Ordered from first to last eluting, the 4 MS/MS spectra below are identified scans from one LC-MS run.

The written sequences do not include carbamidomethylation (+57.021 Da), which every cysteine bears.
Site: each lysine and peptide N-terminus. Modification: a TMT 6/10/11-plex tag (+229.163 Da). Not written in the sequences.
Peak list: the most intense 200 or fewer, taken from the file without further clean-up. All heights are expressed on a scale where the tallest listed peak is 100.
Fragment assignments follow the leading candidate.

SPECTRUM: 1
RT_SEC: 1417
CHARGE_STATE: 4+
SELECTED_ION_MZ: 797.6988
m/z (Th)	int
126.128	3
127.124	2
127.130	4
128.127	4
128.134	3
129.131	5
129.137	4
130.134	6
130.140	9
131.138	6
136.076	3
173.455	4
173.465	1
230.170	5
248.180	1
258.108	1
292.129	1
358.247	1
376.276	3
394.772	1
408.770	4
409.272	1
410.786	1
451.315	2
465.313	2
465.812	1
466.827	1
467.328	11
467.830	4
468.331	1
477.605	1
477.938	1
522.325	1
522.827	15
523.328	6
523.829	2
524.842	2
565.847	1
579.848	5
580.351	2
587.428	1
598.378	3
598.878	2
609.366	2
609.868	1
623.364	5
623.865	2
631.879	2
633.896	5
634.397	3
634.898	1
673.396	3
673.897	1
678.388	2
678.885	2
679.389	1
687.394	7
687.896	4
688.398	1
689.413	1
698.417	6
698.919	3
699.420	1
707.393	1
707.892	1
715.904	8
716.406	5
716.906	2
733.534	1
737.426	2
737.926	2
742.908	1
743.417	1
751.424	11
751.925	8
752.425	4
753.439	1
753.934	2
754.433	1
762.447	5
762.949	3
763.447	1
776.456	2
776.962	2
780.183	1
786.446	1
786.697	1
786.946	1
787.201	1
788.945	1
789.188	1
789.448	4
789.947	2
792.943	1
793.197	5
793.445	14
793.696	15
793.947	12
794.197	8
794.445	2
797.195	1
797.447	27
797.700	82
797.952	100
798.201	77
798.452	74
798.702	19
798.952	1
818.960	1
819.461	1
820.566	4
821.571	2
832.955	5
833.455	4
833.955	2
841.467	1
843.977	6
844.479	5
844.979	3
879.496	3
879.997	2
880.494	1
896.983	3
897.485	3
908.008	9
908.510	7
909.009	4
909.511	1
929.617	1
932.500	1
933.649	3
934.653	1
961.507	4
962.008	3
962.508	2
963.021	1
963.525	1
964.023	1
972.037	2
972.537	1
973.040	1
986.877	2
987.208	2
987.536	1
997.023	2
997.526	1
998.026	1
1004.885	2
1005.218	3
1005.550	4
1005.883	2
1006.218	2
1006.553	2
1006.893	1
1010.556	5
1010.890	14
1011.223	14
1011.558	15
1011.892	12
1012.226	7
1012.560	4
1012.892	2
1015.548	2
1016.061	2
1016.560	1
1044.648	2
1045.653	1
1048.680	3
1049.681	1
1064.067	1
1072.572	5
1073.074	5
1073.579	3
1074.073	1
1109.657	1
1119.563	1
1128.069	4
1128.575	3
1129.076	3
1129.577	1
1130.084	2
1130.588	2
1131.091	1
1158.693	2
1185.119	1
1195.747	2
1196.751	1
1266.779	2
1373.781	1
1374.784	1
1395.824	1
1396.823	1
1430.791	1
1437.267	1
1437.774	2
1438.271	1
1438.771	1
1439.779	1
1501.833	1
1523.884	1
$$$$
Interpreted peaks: y1 +K 376.276, y2 +K 733.534, y3 +S 820.566, y3^2 410.786, y4 +I 933.649, y4^2 467.328, y5 +D 1048.680, y5^2 524.842, y6 +F 1195.747, y6^2 598.378, y7 +A 1266.779, y7^2 633.896, y8 +E 1395.824, y8^2 698.417, y9 +Q 1523.884, y9^2 762.447, y10^2 +Y 843.977, y11^2 +A 879.496, y12^2 +G 908.008, y13^2 +Q 972.037, y14^2 +S 1015.548, y15^2 +N 1072.572, b1 +K 587.428, b2^2 +Q 358.247, b3^2 +T 408.770, b4 +I 929.617, b4^2 465.313, b5 +D 1044.648, b5^2 522.827, b6 +N 1158.693, b6^2 579.848, b7^2 +S 623.364, b8 +Q 1373.781, b8^2 687.394, b9 +G 1430.791, b9^2 715.904, b10 +A 1501.833, b10^2 751.424, b11^2 +Y 832.955, b12^2 +Q 896.983, b13^2 +E 961.507, b14^2 +A 997.023, b16^2 +FD 1128.069, y8-H2O^2 689.413, y9-H2O^2 753.439, y9-NH3^2 753.934, y13-NH3^2 963.525, y15-NH3^2 1064.067, b8-H2O^2 678.388, b9-NH3^2 707.393, b10-NH3^2 742.908, b16-NH3^2 1119.563, parent-H2O^4 793.197, parent-NH3^4 793.445, parent^4 797.700, internal QE 258.108, internal YQ 292.129, immonium Y 136.076, intact tag 230.170, reporter 126.128, reporter 127.124, reporter 127.130, reporter 128.127, reporter 128.134, reporter 129.131, reporter 129.137, reporter 130.134, reporter 130.140, reporter 131.138, b3^2+i 409.272, b4^2+i 465.812, y4^2+i 467.830, y4^2+2i 468.331, b5^2+i 523.328, b5^2+2i 523.829, b6^2+i 580.351, y6^2+i 598.878, b7^2+i 623.865, y7^2+i 634.397, y7^2+2i 634.898, b8-H2O^2+i 678.885, b8-H2O^2+2i 679.389, b8^2+i 687.896, b8^2+2i 688.398, y8^2+i 698.919, y8^2+2i 699.420, b9-NH3^2+i 707.892, b9^2+i 716.406, b9^2+2i 716.906, b10^2+i 751.925, b10^2+2i 752.425, y9-NH3^2+i 754.433, y9^2+i 762.949, y9^2+2i 763.447, parent-NH3^4+i 793.696, parent-NH3^4+2i 793.947, parent-NH3^4+3i 794.197, parent^4+i 797.952, parent^4+2i 798.201, parent^4+3i 798.452, y3+i 821.571, b11^2+i 833.455, b11^2+2i 833.955, y10^2+i 844.479, y10^2+2i 844.979, y11^2+i 879.997, y11^2+2i 880.494, b12^2+i 897.485, y12^2+i 908.510, y12^2+2i 909.009, y12^2+3i 909.511, y4+i 934.653, b13^2+i 962.008, b13^2+2i 962.508, y13-NH3^2+i 964.023, y13^2+i 972.537, y13^2+2i 973.040, b14^2+i 997.526, b14^2+2i 998.026, b5+i 1045.653, y5+i 1049.681, y15^2+i 1073.074, y15^2+2i 1073.579, y15^2+3i 1074.073, b16^2+i 1128.575, b16^2+2i 1129.076, b16^2+3i 1129.577, y6+i 1196.751, b8+i 1374.784, y8+i 1396.823
Interpretation: KQTIDNSQGAYQEAFDISKK, probability 99%
Mass error: -1.1 ppm; Bond coverage: 19 of 19; Source protein: 14-3-3 protein theta (YWHAQ, P27348); Order taken from the database: none

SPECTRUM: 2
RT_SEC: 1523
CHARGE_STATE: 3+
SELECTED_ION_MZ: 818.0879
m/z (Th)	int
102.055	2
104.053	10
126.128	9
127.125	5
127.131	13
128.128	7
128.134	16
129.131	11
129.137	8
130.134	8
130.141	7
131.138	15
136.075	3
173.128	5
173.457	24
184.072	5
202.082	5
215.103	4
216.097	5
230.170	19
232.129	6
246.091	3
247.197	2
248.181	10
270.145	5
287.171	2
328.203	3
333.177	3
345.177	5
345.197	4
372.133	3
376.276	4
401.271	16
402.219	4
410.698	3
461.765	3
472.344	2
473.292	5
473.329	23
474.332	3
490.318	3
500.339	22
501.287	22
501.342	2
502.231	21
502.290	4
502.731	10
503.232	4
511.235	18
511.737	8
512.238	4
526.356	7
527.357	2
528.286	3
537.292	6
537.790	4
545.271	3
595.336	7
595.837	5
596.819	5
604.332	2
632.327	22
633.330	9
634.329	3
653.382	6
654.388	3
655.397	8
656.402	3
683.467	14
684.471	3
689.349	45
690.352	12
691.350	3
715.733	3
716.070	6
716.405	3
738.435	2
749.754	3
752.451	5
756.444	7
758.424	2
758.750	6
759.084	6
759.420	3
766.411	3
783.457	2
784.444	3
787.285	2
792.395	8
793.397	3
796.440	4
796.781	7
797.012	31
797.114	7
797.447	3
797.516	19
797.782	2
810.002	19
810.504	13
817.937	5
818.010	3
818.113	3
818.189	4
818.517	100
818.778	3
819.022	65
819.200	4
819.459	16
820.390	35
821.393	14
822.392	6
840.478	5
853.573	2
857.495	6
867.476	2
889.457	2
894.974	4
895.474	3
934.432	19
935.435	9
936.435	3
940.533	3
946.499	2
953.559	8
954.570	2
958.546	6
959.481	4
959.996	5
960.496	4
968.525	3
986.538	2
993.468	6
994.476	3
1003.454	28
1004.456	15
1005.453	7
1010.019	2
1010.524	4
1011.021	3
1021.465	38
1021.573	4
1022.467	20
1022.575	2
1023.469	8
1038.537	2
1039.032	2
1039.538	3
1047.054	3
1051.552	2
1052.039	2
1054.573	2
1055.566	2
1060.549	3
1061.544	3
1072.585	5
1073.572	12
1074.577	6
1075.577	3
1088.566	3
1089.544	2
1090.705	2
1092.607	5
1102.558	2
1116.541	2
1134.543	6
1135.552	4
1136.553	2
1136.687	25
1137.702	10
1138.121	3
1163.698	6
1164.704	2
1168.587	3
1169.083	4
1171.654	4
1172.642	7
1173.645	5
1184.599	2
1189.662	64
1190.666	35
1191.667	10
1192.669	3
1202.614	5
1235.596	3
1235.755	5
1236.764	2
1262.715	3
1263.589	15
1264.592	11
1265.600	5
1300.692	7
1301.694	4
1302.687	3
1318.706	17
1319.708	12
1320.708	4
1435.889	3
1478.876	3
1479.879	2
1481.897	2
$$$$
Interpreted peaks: y2 +NV 232.129, y3 +T 333.177, y7 1021.573, y8 +A 1092.607, y9 +P 1189.662, y9^2 595.336, y10 +E 1318.706, b1 +D 345.197, b2 +G 402.219, b3 +V 501.287, b4 +M 632.327, b5 +G 689.349, b6 +M 820.390, b7 +N 934.432, b8 +S 1021.465, b9 +I 1134.543, b10 +E 1263.589, b13^2 +PAK 894.974, b15^2 +ET 1010.019, b16^2 +T 1060.549, y2-NH3 215.103, y9-H2O 1171.654, y9-NH3 1172.642, y10-H2O 1300.692, b8-H2O 1003.454, b9-H2O 1116.541, b17-NH3^2 1102.558, a3 473.292, a4 604.332, a6 792.395, a8 993.468, a10 1235.596, internal NS-H2O 184.072, internal NS 202.082, internal TN 216.097, internal MN 246.091, internal PAK 526.356, internal EPAK 655.397, internal PAKET 756.444, internal PAKETT 857.495, immonium E 102.055, immonium M 104.053, intact tag 230.170, reporter 126.128, reporter 127.125, reporter 127.131, reporter 128.128, reporter 128.134, reporter 129.131, reporter 129.137, reporter 130.134, reporter 130.141, reporter 131.138, b3+i 502.290, internal PAK+i 527.357, y9^2+i 595.837, b4+i 633.330, b4+2i 634.329, internal EPAK+i 656.402, b5+i 690.352, b5+2i 691.350, a6+i 793.397, b6+i 821.393, b6+2i 822.392, b13^2+i 895.474, b7+i 935.435, b7+2i 936.435, a8+i 994.476, b8-H2O+i 1004.456, b8-H2O+2i 1005.453, b15^2+i 1010.524, b15^2+2i 1011.021, b8+i 1022.467, y7+i 1022.575, b8+2i 1023.469, b9+i 1135.552, b9+2i 1136.553, y9-NH3+i 1173.645, y9+i 1190.666, y9+2i 1191.667, y9+3i 1192.669, b10+i 1264.592, b10+2i 1265.600, y10-H2O+i 1301.694, y10-H2O+2i 1302.687, y10+i 1319.708, y10+2i 1320.708
Interpretation: DGVMGMNSIEPAKETTTNV, probability 99%
Mass error: +1.1 ppm; Bond coverage: 16 of 18; Source protein: Solute carrier family 2, facilitated glucose transporter member 14 (SLC2A14, Q8TDB8); Order taken from the database: E14-T15, N18-V19

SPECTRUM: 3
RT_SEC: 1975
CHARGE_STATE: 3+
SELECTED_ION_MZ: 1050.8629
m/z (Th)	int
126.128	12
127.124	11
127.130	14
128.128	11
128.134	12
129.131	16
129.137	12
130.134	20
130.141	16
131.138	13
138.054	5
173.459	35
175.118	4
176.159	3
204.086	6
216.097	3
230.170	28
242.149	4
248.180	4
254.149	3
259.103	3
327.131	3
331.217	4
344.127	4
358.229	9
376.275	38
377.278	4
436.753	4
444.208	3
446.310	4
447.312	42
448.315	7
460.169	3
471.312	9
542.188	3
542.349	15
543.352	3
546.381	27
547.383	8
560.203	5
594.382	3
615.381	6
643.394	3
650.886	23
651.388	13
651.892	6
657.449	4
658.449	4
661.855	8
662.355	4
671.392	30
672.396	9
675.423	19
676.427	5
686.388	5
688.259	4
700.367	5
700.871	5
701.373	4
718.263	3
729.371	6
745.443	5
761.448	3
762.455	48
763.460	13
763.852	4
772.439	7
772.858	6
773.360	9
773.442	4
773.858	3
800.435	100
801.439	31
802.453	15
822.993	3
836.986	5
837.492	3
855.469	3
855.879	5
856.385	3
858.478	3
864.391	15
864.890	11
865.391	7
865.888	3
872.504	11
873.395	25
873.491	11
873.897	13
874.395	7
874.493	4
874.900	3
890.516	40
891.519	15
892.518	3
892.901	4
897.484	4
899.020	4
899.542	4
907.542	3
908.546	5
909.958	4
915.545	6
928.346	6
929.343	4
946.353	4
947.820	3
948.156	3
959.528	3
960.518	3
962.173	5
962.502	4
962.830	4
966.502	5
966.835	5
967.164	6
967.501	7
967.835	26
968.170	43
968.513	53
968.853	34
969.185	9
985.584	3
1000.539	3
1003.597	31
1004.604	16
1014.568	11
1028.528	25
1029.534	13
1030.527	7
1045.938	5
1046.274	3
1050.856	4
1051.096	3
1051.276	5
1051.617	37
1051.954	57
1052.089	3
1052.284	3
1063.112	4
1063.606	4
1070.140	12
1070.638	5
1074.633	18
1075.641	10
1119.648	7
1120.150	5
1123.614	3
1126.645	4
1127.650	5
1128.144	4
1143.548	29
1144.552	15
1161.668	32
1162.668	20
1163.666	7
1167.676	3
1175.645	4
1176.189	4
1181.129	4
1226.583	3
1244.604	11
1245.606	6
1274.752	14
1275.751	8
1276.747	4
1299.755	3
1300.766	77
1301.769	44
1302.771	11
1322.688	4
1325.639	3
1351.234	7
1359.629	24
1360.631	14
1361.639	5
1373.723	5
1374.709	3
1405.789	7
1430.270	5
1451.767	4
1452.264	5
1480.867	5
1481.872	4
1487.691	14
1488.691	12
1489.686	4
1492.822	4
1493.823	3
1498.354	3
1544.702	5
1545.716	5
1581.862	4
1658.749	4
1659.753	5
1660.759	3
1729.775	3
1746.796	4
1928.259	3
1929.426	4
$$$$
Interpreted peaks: y1 +K 376.275, y2 +A 447.312, y3 +V 546.381, y4 +E 675.423, y5 +S 762.455, y6 +Q 890.516, y7 +I 1003.597, y8 +A 1074.633, y9 +S 1161.668, y10 +L 1274.752, y11 +M 1405.789, y12 +S 1492.822, b1 +Q 358.229, b2 +L 471.312, b3 +A 542.349, b4 +E 671.392, b5 +E 800.435, b6 +P 897.484, b7 +M 1028.528, b8 +D 1143.548, b9 +T 1244.604, b10 +D 1359.629, b11 +Q 1487.691, b12 +G 1544.702, b13 +N 1658.749, y6-H2O 872.504, y6-NH3 873.491, y6-H2O^2 436.753, y7-H2O 985.584, b9-H2O 1226.583, a4 643.394, a5 772.439, a7 1000.539, parent^3 1050.856, internal QS 216.097, internal IQ 242.149, internal GNS 259.103, internal PMD 344.127, internal QSEV 444.208, internal DTDQ 460.169, internal PMDTD 560.203, internal PMDTDQ 688.259, intact tag 230.170, reporter 126.128, reporter 127.124, reporter 127.130, reporter 128.128, reporter 128.134, reporter 129.131, reporter 129.137, reporter 130.134, reporter 130.141, reporter 131.138, y1+i 377.278, y2+i 448.315, b3+i 543.352, y3+i 547.383, b4+i 672.396, y4+i 676.427, y5+i 763.460, a5+i 773.442, b5+i 801.439, y6-NH3+i 874.493, y6+i 891.519, y6+2i 892.518, y7+i 1004.604, b7+i 1029.534, y8+i 1075.641, b8+i 1144.552, y9+i 1162.668, y9+2i 1163.666, b9+i 1245.606, y10+i 1275.751, y10+2i 1276.747, b10+i 1360.631, b10+2i 1361.639, b11+i 1488.691, b11+2i 1489.686, y12+i 1493.823, b12+i 1545.716, b13+i 1659.753, b13+2i 1660.759
Interpretation: QLAEEPMDTDQGNSMLSAIQSEVAK, probability 99%
Mass error: +1.3 ppm; Bond coverage: 24 of 24; Source protein: Isoform 2 of Ubiquitin carboxyl-terminal hydrolase isozyme L5 (UCHL5, Q9Y5K5-2); Order taken from the database: none

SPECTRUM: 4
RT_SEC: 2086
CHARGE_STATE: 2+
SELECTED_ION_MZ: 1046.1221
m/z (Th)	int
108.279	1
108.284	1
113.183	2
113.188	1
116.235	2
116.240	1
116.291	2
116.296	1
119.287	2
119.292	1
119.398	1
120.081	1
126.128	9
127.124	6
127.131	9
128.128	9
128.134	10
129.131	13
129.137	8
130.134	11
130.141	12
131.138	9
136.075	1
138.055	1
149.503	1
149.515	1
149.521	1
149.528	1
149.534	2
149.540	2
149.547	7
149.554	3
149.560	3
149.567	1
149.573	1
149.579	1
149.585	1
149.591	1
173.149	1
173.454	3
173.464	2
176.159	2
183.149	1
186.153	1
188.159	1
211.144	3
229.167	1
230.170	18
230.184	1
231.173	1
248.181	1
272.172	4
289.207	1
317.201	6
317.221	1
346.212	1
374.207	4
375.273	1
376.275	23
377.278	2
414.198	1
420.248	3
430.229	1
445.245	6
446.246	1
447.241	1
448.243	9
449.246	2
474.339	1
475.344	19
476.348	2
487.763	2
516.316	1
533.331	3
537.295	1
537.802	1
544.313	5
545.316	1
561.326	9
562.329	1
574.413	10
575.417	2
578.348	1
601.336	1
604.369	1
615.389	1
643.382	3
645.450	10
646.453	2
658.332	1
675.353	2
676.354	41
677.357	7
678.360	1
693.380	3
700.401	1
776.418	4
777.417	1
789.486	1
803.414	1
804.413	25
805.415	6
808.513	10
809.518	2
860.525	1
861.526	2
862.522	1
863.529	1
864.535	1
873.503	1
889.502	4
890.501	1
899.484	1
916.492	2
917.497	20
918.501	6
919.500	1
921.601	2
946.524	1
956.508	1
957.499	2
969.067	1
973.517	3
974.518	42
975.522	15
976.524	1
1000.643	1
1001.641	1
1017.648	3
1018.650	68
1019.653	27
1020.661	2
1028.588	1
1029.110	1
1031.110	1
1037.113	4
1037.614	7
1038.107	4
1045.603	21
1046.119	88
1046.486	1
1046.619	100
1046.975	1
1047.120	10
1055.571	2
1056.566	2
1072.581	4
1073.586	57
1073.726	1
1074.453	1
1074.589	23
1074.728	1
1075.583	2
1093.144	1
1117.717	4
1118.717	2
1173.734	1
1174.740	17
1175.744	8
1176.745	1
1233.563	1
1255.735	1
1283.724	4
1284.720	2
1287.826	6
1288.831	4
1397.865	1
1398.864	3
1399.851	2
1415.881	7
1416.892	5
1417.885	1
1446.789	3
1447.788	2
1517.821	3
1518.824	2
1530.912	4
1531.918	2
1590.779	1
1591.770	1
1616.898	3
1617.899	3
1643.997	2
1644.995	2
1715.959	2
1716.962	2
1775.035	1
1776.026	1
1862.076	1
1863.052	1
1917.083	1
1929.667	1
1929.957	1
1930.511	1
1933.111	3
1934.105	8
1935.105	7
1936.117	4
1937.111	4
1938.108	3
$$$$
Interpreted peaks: y1 +K 376.275, y2 +V 475.344, y3 +V 574.413, y4 +A 645.450, y5 +Y 808.513, y6 +L 921.601, y7 +P 1018.650, y8 +V 1117.717, y9 +G 1174.740, y10 +L 1287.826, y11 +Q 1415.881, y12 +D 1530.912, y13 +L 1643.997, y14 +M 1775.035, b1 +S 317.201, b2 +M 448.243, b3 +L 561.326, b4 +D 676.354, b5 +Q 804.413, b6 +L 917.497, b7 +G 974.518, b8 +V 1073.586, b10 +PL 1283.724, b11 +Y 1446.789, b12 +A 1517.821, b13 +V 1616.898, b14 +V 1715.959, y11-NH3 1398.864, b2-H2O 430.229, b6-H2O 899.484, b7-H2O 956.508, b7-NH3 957.499, b8-H2O 1055.571, a1 289.207, a2 420.248, a3 533.331, a5 776.418, a6 889.502, a7 946.524, a10 1255.735, parent-H2O^2 1037.113, parent-NH3^2 1037.614, parent^2 1046.119, internal PL-CO 183.149, internal PL 211.144, internal PLY 374.207, internal DQLG 414.198, internal PLYA 445.245, internal PLYAV 544.313, internal PLYAVV 643.382, immonium Y 136.075, intact tag 230.170, reporter 126.128, reporter 127.124, reporter 127.131, reporter 128.128, reporter 128.134, reporter 129.131, reporter 129.137, reporter 130.134, reporter 130.141, reporter 131.138, intact tag+i 231.173, y1+i 377.278, internal PLYA+i 446.246, b2+i 449.246, y2+i 476.348, internal PLYAV+i 545.316, b3+i 562.329, y3+i 575.417, y4+i 646.453, b4+i 677.357, b4+2i 678.360, a5+i 777.417, b5+i 805.415, y5+i 809.518, a6+i 890.501, b6+i 918.501, b6+2i 919.500, b7+i 975.522, b7+2i 976.524, y7+i 1019.653, y7+2i 1020.661, parent-NH3^2+i 1038.107, parent^2+i 1046.619, parent^2+2i 1047.120, b8-H2O+i 1056.566, b8+i 1074.589, b8+2i 1075.583, y8+i 1118.717, y9+i 1175.744, y9+2i 1176.745, b10+i 1284.720, y10+i 1288.831, y11+i 1416.892, y11+2i 1417.885, b11+i 1447.788, b12+i 1518.824, y12+i 1531.918, b13+i 1617.899, y13+i 1644.995, b14+i 1716.962, y14+i 1776.026
Interpretation: SMLDQLGVPLYAVVK, probability 99%
Mass error: +3.9 ppm; Bond coverage: 14 of 14; Source protein: Peroxiredoxin-like 2A (PRXL2A, Q9BRX8); Order taken from the database: none

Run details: The origin of the sample is Homo sapiens. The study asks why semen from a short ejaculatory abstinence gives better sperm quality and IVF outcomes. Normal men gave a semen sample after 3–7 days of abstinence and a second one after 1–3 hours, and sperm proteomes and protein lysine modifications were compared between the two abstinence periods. Sample conditions: material: sperm from semen; clinical group: normal. The digest was prepared with trypsin. Spectra were acquired by HCD fragmentation; the instrument was Orbitrap Fusion.